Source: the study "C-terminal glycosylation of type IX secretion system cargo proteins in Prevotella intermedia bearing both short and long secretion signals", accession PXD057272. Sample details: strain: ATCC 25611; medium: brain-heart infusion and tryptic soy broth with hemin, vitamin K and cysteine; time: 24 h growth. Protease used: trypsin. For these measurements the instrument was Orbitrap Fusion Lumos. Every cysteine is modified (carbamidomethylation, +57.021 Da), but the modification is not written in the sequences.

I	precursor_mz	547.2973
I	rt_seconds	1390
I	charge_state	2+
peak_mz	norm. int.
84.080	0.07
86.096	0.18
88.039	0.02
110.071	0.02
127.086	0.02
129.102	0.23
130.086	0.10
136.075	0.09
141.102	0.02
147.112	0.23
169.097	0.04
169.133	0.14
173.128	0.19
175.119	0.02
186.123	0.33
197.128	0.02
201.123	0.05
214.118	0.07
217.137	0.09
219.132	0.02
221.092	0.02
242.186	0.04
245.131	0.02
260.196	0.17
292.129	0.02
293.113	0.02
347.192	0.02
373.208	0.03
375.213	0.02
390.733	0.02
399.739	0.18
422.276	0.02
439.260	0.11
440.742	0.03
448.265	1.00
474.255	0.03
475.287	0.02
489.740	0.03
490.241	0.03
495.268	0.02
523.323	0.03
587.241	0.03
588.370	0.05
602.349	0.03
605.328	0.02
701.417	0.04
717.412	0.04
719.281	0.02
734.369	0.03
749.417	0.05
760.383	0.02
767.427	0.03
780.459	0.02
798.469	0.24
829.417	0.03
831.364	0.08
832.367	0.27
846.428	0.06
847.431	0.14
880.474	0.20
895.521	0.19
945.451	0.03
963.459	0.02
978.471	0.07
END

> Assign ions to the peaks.
147.112 -> y1, 347.192 -> y3, 475.287 -> y4, 588.370 -> y5, 717.412 -> y6, 880.474 -> y7, 440.742 -> y7^2+, 214.118 -> b2, 129.102 -> y1-H2O, 130.086 -> y1-NH3, 186.123 -> a2, 84.080 -> Imm-K-NH3, 86.096 -> Imm-L/I, 136.075 -> Imm-Y

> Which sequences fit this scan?
NVYELKAEK
Conf.: near certain
Other contenders: n/a

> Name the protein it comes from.
UDP-N-acetylglucosamine 1-carboxyvinyltransferase (murA, A0A2G9IGI1), residues 149 to 157.

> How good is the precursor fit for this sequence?
The mass error is -1.3 ppm, as the calculated m/z is 547.2980.

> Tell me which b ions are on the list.
b2.

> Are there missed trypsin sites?
Yes, 1; the enzyme did not cut after K6.